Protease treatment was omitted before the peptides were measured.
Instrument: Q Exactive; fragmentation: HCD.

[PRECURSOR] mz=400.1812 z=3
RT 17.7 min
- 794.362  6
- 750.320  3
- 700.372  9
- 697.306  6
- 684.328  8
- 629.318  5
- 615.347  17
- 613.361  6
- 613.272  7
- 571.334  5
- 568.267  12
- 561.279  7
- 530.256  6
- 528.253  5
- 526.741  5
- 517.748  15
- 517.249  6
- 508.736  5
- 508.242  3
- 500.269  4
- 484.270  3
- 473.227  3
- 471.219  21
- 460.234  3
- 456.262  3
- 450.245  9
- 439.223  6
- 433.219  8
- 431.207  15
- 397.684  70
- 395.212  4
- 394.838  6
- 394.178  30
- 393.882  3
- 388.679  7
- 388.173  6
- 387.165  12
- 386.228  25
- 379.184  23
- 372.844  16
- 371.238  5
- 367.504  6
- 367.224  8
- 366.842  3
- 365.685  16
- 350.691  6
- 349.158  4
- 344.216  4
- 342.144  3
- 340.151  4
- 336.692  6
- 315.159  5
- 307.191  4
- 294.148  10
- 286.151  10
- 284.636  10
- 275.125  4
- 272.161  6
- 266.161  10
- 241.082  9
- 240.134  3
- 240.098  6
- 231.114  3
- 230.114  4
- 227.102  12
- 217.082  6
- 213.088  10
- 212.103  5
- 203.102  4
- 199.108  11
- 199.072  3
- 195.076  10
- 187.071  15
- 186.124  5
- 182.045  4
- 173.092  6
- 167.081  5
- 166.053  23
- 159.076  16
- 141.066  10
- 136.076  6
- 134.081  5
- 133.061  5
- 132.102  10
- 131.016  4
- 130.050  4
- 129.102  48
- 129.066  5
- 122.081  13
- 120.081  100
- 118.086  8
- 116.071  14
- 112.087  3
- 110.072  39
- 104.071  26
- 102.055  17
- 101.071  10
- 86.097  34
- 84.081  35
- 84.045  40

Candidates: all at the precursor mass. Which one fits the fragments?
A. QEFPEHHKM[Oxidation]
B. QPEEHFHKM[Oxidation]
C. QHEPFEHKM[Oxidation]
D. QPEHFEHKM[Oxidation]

The answer is QEFPEHHKM[Oxidation], option A.

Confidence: confident
Labelled peaks:
ion	m/z
y1	166.053
y2	294.148
y3	431.207
y4	568.267
y4^2+	284.636
y5	697.306
y5^2+	349.158
y6	794.362
y6^2+	397.684
y7^2+	471.219
b8^2+	517.249
y5-18^2+	340.151
y6-64^2+	365.685
y6-18^2+	388.679
y7-64^2+	439.223
b2-18	240.098
b2-17	241.082
b3-18	387.165
b6-18	750.320
b8-18^2+	508.242
b8-17^2+	508.736
a1	101.071
a2	230.114
p-18^3+	394.178
PEHHK internal	629.318
imm(E-18)	84.045
imm(K-17)	84.081
imm(E)	102.055
imm(H)	110.072
imm(F)	120.081